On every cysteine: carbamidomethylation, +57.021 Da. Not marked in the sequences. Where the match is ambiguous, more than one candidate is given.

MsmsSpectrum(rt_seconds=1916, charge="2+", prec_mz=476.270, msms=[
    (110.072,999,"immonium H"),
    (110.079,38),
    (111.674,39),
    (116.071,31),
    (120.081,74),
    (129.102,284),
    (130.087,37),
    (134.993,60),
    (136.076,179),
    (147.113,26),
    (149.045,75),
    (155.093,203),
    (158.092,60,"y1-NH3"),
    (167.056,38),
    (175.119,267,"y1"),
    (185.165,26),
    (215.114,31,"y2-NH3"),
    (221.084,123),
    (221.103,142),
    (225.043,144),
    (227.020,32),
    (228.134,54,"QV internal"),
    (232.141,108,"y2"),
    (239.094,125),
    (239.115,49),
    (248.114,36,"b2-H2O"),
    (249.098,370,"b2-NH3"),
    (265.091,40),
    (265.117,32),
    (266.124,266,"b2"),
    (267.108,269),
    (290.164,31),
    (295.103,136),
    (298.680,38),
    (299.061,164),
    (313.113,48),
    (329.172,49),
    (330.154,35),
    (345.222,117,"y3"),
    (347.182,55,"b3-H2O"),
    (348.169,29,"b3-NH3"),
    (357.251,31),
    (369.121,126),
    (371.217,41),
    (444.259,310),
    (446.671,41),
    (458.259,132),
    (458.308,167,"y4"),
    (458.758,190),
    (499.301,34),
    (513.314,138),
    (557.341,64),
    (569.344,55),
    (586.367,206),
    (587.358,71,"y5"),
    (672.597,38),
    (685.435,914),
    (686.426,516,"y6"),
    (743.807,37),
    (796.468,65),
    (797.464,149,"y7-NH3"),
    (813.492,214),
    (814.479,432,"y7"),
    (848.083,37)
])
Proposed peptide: HQVQ[Deamidated]LLGR
ID confidence: more likely than not
Other possibilities: HQ[Deamidated]VQLLGR (less likely); HQVQLLGR selected as M+1 (less likely)

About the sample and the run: The sample comes from Homo sapiens. For digestion, trypsin was used. Method used for fragmentation: HCD.